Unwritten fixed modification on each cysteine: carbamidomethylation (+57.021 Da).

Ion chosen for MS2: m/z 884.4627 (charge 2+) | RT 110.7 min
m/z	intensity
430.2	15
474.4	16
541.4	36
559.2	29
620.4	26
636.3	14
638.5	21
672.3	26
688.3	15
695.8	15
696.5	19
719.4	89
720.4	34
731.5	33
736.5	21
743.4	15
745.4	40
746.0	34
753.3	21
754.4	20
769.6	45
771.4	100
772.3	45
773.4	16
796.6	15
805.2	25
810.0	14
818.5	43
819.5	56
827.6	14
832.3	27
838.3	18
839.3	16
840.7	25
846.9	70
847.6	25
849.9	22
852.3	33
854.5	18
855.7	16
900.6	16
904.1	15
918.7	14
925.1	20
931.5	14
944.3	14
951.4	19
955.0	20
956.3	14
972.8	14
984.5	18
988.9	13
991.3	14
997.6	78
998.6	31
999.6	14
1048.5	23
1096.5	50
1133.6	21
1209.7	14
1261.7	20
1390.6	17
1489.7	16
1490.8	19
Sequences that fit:
* DDKAELVKSFGAEVFL	0.99
Molecular formula: C81H126N18O26 | Share of listed intensity explained: 36% | Bonds covered: 9 of 15 | Residues whose order the peaks leave open: K3-A4, K8-F10, G11-A12, F15-L16
Peaks accounted for: b7+ (771.4), y9+ (997.6), y10+ (1096.5), y14++ (769.6), b7+ iso1 (772.3), b14++ (745.4), y9+ iso1 (998.6), b5+ (559.2), b6+ (672.3), b7-H2O+ (753.3), b10+ (1133.6), b12+ (1261.7), b14+ iso1 (1490.8), b13+ (1390.6), b14+ (1489.7), a7+ (743.4), b4+ (430.2), y11+ (1209.7)

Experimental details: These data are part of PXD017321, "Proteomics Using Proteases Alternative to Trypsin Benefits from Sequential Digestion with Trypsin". The sample material stems from Schizosaccharomyces pombe OY26. Sample conditions: strain: oy26; material: whole cell lysate; extract: in-gel digest with AspN. Digestion of the proteins employed Asp-N. Fragmentation by CID; spectra measured on LTQ Orbitrap Elite. Fragment m/z values are accurate only to about 0.5.